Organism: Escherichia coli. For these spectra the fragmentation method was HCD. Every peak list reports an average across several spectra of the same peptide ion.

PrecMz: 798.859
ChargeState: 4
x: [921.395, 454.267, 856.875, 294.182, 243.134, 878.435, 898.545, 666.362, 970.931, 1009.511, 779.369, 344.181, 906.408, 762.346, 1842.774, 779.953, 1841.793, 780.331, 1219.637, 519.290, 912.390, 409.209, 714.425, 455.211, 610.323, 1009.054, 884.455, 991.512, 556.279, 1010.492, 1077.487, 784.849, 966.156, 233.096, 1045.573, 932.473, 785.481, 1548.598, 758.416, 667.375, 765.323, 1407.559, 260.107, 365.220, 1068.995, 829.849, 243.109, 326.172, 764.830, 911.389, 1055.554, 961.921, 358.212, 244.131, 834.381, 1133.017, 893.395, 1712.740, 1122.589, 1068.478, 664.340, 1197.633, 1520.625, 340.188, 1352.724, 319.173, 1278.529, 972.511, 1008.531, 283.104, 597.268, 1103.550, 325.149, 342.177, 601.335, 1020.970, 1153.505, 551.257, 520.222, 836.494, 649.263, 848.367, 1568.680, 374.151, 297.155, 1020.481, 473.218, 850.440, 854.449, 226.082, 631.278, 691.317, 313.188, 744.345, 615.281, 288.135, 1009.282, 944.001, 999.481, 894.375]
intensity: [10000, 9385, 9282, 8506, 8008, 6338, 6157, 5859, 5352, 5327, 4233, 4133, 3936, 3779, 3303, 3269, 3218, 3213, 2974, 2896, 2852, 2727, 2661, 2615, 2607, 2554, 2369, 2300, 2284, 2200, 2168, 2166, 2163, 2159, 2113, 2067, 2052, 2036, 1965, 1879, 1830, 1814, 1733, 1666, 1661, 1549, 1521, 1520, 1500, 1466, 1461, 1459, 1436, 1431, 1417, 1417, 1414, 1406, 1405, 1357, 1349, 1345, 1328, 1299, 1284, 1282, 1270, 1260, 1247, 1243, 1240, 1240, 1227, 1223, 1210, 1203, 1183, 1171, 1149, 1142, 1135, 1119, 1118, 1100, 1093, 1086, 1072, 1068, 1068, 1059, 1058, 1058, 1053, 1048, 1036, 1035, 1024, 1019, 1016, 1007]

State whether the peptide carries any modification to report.
Yes, this peptide has glutathionylation on C17.

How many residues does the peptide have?
A total of 25 residues.

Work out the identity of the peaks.
243.134 = b2, 294.182 = y2, 313.188 = int NVV, 326.172 = b3-H2O, 342.177 = int QNV, 344.181 = b3, 374.151 = int MQN, 409.209 = y3, 473.218 = int MQNV, 556.279 = y4, 691.317 = b6-H2O, 762.346 = b7-H2O, 884.455 = y7, 893.395 = b8-H2O, 912.390 = y13-H2O²⁺, 921.395 = y13²⁺, 961.921 = y14-H2O²⁺, 970.931 = y14²⁺, 999.481 = y8, 1068.478 = y16-H2O²⁺, 1068.995 = y16-H2O²⁺ isotope, 1077.487 = y16²⁺, 1153.505 = b10, 1407.559 = y9, 1520.625 = y10, 1841.793 = y13, 1842.774 = y13 isotope

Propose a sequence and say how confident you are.
1. IETMFSAMQNVVPSHLC[+305.0682]DTNLFDFK	firm, 99%

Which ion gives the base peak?
The signal at m/z 921.395 is annotated y13²⁺: the last 13 residues (PSHLCDTNLFDFK), charge 2+.

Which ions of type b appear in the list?
b2, b3 and b10.